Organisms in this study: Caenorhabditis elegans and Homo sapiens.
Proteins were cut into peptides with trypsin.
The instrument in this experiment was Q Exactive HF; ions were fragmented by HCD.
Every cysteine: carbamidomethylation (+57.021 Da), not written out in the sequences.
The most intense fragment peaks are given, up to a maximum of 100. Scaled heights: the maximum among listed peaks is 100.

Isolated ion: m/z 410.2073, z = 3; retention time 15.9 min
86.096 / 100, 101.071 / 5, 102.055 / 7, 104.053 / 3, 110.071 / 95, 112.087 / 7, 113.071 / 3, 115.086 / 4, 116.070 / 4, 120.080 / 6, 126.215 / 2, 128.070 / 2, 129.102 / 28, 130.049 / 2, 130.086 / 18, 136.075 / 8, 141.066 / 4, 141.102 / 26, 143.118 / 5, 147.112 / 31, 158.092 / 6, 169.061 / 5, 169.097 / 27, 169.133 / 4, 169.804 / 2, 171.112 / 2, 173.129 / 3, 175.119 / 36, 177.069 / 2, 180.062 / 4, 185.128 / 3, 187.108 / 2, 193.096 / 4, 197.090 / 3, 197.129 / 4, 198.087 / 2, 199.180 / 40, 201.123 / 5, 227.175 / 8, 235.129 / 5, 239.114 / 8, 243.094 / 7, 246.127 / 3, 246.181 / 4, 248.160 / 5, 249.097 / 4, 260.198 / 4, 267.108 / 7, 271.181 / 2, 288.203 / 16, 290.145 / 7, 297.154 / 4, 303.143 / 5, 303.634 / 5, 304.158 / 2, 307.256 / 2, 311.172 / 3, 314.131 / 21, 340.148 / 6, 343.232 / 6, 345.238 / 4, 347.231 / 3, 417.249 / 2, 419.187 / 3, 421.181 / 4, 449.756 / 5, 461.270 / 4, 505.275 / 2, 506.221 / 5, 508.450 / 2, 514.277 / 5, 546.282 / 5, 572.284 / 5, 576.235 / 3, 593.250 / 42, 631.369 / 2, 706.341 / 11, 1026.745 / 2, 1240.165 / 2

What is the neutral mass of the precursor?
Taking the proton mass 1.00728 off the m/z and then multiplying by 3 gives 1227.600 Da.

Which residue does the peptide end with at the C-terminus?
Arginine (R)

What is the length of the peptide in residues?
A total of 9 residues.

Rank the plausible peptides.
1. HEM(ox)LREELR - very likely

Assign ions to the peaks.
m/z 175.119: y1 +R
m/z 288.203: y2 +L
m/z 417.249: y3 +E
m/z 546.282: y4 +E
m/z 267.108: b2 +HE
m/z 158.092: y1-NH3
m/z 249.097: b2-H2O
m/z 239.114: a2
m/z 86.096: imm(L/I)
m/z 102.055: imm(E)
m/z 104.053: imm(M)
m/z 110.071: imm(H)
m/z 112.087: imm(R-NH3)

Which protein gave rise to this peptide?
Pericentriolar material 1 protein (PCM1, Q15154, Homo sapiens), residues 829 to 837.

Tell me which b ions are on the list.
b2.

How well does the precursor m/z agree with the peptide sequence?
The m/z should be 410.2083 in theory, so the error is -2.4 ppm.

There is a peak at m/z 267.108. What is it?
The peak at m/z 267.108 comes from b2, that is, the first 2 residues (HE), charge 1+.